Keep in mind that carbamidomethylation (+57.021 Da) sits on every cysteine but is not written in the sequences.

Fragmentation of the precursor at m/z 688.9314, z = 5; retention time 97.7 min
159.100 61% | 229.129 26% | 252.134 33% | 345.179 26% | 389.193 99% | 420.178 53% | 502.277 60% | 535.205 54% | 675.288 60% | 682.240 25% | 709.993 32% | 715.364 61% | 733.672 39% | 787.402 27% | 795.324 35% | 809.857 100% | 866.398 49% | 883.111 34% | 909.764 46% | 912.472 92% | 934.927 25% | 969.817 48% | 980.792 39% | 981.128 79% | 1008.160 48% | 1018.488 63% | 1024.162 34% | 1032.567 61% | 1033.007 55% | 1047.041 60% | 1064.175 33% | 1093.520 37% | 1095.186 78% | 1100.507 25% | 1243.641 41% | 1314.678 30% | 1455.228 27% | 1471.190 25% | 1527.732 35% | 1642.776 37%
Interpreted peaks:
  159.100 z1
  420.178 z3
  535.205 z4
  682.240 z5
  795.324 z6
  675.288 z11++
  809.857 z14++
  866.398 z15++
  934.927 z16++
  709.993 z19+++
  733.672 z20+++
  980.792 z28+++
  1018.488 z29+++
  1064.175 z30+++
  252.134 c2
  389.193 c3
  502.277 c4
  1243.641 c12
  1314.678 c13
  787.402 c16++
  912.472 c18++
  1047.041 c21++
  883.111 c26+++
  969.817 c28+++
  1008.160 c29+++
  1095.186 c31+++
  981.128 z28+++ isotope
Candidates:
1) FSHLAADTIVNGAATSHLAPTDPADRLM(ox)DTCR (90%)
Modified residues: oxidation on M28
Molecular formula: C144H230N44O50S2
Calculated monoisotopic mass: 3439.6249 Da
Precursor mass error: -1.2 ppm
Explained intensity: 74%
Bond coverage: 14 of 31
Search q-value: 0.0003
From protein: Huntingtin-interacting protein 1-related protein (Hip1r, Q9JKY5)
Protein positions: 695-726

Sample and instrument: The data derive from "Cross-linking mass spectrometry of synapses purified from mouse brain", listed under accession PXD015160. Sample species: Mus musculus. Recorded for this sample: material: hippocampal synaptosomes; treatment: DSSO cross-linking. The protein sample was treated with trypsin for digestion. Instrument = LTQ Orbitrap; fragmentation = ETD.